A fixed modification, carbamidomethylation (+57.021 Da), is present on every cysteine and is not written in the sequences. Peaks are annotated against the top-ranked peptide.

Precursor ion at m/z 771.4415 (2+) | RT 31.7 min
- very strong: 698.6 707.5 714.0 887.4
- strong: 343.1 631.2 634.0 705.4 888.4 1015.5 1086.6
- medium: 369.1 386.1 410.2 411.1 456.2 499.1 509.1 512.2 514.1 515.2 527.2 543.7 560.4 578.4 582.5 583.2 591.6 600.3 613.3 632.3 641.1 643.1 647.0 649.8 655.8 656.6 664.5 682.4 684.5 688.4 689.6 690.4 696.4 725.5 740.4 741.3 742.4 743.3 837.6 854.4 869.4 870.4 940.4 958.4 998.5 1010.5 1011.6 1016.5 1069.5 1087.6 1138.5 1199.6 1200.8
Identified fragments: y5 688.4, y7 +KA 887.4, y8 +K 1015.5, y9 +A 1086.6, y9²⁺ 543.7, y10 +L 1199.6, y10²⁺ 600.3, y11²⁺ +Q 664.5, y12²⁺ +V 714.0, b3 +DVQ 343.1, b4 +L 456.2, b5 +A 527.2, b8 +KKA 854.4, b9 +R 1010.5, b10 +Q 1138.5, b11²⁺ +Q 634.0, b12²⁺ +E 698.6, y3-H2O 386.1, y4-H2O 514.1, y7-H2O 869.4, y7-NH3 870.4, y8-NH3 998.5, y9-NH3 1069.5, b5-H2O 509.1, y7+i 888.4, b9+i 1011.6, y8+i 1016.5, y9+i 1087.6, y10+i 1200.8
Sequences that fit:
1. DVQLAKKARQQEK (99%)
Modifications: none
Elemental formula: C65H116N22O21
Calculated monoisotopic mass: 1540.8685 Da
Mass error: -0.1 ppm
Explained intensity: 56%
Bonds covered: 11 of 12
Source protein: Uncharacterized ABC transporter ATP-binding protein C825.01 (SPCC825.01, Q9USH9)
Protein positions: 515-527
Precursor neutral mass: 1540.868 Da

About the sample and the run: Biological source: Schizosaccharomyces pombe OY26. Cleaved with Asp-N. The peptide ions were fragmented by CID; the mass spectrometer was LTQ Orbitrap Elite. Low-resolution MS/MS; allow 0.5 m/z on fragment masses.